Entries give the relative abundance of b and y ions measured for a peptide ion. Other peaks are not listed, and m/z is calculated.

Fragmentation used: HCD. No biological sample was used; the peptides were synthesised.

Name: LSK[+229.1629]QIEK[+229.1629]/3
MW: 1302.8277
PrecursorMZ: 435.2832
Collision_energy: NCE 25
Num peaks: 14
201.123 8 b2
279.694 3 b3^2+
309.705 2 y3^2+
343.724 24 b4^2+
373.734 2 y4^2+
376.276 30 y1
400.266 8 b5^2+
505.318 100 y2
552.363 20 y5^2+
558.381 15 b3
595.879 16 y6^2+
618.402 28 y3
686.440 15 b4
746.461 2 y4

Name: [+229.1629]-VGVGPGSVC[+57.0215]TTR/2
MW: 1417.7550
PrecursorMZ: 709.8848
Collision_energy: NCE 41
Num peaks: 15
175.119 82 y1
276.167 8 y2
329.239 51 b1
377.214 5 y3
386.260 75 b2
485.328 53 b3
537.245 6 y4
542.350 47 b4
696.424 17 b6
783.456 43 b7
877.420 25 y8
882.525 22 b8
934.441 59 y9
1033.510 7 y10
1090.531 100 y11

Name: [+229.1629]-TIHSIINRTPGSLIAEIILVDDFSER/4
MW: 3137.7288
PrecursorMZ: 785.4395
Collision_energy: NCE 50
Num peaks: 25
175.119 100 y1
291.184 17 b3^2+
304.162 8 y2
331.218 67 b1
334.700 17 b4^2+
391.194 15 y3
444.302 65 b2
538.262 71 y4
581.361 25 b3
582.856 13 b8^2+
633.380 10 b9^2+
653.289 34 y5
668.393 16 b4
710.417 15 b11^2+
753.933 88 b12^2+
768.316 22 y6
781.477 16 b5
810.475 43 b13^2+
867.017 20 b14^2+
867.384 20 y7
894.561 13 b6
902.536 13 b15^2+
967.057 12 b16^2+
980.468 22 y8
1093.552 19 y9

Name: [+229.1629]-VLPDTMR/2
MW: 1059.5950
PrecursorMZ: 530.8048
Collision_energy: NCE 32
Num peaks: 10
175.119 40 y1
306.159 3 y2
329.239 31 b1
407.207 100 y3
442.323 38 b2
619.287 18 y5
654.402 84 b4
732.371 19 y6
755.450 23 b5
886.491 12 b6

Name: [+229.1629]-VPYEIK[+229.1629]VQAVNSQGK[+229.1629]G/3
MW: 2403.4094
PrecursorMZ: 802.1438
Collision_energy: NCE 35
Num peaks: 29
329.239 97 b1
433.297 5 y2
490.319 14 y3
589.355 1 b3
594.873 12 b6^2+
618.377 8 y4
644.407 11 b7^2+
705.409 13 y5
708.437 16 b8^2+
718.397 7 b4
743.955 17 b9^2+
787.475 7 y11^2+
793.490 10 b10^2+
819.452 24 y6
831.481 3 b5
844.017 11 y12^2+
850.511 8 b11^2+
894.027 3 b12^2+
908.538 5 y13^2+
918.521 12 y7
958.056 2 b13^2+
986.567 2 b14^2+
989.558 13 y8
990.070 5 y14^2+
1038.596 100 y15^2+
1117.616 13 y9
1188.739 1 b6
1216.685 8 y10
1287.808 1 b7

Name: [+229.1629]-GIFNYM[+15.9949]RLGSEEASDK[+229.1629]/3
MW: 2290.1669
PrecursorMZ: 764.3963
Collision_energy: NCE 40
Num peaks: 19
287.192 43 b1
376.276 100 y1
400.276 44 b2
491.303 16 y2
547.344 30 b3
578.335 27 y3
649.372 30 y4
660.852 9 y10^2+
661.387 61 b4
778.414 19 y5
824.450 26 b5
946.456 1 y14^2+
958.456 2 b15^2+
994.489 8 y7
1051.510 23 y8
1164.595 11 y9
1320.696 1 y10
1713.847 2 b13
1915.906 6 b15

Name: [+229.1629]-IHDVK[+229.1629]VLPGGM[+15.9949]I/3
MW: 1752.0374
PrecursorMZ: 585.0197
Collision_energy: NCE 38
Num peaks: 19
132.102 5 y1
240.660 2 b2^2+
279.137 7 y2
298.174 8 b3^2+
336.159 2 y3
343.254 13 b1
347.708 3 b4^2+
480.313 4 b2
490.233 29 y5
526.337 46 b5^2+
575.871 79 b6^2+
595.340 15 b3
603.317 2 y6
632.413 100 b7^2+
680.939 2 b8^2+
694.409 3 b4
709.450 10 b9^2+
737.961 32 b10^2+
811.479 4 b11^2+

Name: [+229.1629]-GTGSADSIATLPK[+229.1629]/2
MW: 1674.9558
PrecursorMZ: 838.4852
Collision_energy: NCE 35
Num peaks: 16
376.276 42 y1
388.239 3 b2
445.261 6 b3
473.328 100 y2
532.293 4 b4
586.413 10 y3
603.330 6 b5
687.460 7 y4
718.357 38 b6
758.497 13 y5
805.389 22 b7
918.473 15 b8
958.613 8 y7
989.510 12 b9
1090.558 17 b10
1203.642 8 b11

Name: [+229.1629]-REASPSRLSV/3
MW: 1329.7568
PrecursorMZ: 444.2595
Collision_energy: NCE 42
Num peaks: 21
118.086 35 y1
193.639 68 b1^2+
205.118 49 y2
258.161 49 b2^2+
293.679 21 b3^2+
318.202 2 y3
329.698 18 y6^2+
337.195 100 b4^2+
385.722 12 b5^2+
386.271 11 b1
429.238 70 b6^2+
474.303 12 y4
507.288 5 b7^2+
561.336 60 y5
586.351 5 b3
658.388 100 y6
673.383 9 b4
745.420 23 y7
816.457 18 y8
857.468 12 b6
945.500 9 y9